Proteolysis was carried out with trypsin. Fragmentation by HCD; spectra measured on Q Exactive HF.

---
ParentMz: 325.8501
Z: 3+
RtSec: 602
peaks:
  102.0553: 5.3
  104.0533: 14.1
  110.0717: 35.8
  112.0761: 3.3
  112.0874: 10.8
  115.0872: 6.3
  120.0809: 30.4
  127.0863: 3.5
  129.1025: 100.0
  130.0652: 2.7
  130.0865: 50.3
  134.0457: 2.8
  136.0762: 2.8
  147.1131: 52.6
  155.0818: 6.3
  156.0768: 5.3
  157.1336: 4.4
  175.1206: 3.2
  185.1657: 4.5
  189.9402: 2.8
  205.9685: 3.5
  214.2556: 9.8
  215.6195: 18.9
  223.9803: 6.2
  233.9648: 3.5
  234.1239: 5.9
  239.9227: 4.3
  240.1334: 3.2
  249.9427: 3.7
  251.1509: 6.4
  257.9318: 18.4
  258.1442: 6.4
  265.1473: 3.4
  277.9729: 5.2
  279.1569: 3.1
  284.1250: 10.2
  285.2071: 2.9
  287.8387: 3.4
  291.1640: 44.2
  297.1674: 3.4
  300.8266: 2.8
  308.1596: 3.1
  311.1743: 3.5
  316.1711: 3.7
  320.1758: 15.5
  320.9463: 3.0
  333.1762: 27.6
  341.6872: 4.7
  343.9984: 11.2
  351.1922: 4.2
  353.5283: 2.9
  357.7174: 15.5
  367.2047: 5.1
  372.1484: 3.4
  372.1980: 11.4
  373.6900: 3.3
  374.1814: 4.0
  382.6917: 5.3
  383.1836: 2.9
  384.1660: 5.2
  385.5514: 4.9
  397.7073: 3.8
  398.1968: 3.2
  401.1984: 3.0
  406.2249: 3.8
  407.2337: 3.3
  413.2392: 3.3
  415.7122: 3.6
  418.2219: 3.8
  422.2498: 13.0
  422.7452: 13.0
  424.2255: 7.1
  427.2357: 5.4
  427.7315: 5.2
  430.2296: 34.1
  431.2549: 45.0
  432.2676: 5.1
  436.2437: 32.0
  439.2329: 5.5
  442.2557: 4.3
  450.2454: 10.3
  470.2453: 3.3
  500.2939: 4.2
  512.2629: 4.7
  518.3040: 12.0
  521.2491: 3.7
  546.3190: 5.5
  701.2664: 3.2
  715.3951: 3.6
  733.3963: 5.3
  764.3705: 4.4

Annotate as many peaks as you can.
y1-H2O = 129.1025, y1 = 147.1131, y1-NH3 = 130.0865, y7^2+ = 431.2549, y4 = 430.2296, immonium F = 120.0809, y3 = 333.1762, y4^2+ = 215.6195, y6^2+ = 357.7174, prec-NH3^3+ = 320.1758, y7-H2O^2+ = 422.2498, y7-NH3^2+ = 422.7452, immonium R-NH3 = 112.0874, int. PGE = 284.1250, y2-H2O = 258.1442, a2 = 234.1239, b4 = 546.3190, immonium E = 102.0553, b6-H2O^2+ = 341.6872, b3 = 418.2219, y7^3+ = 287.8387, b4-NH3^2+ = 265.1473, b3-NH3 = 401.1984

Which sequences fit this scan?
NFRKPGEK
Reliability: 99%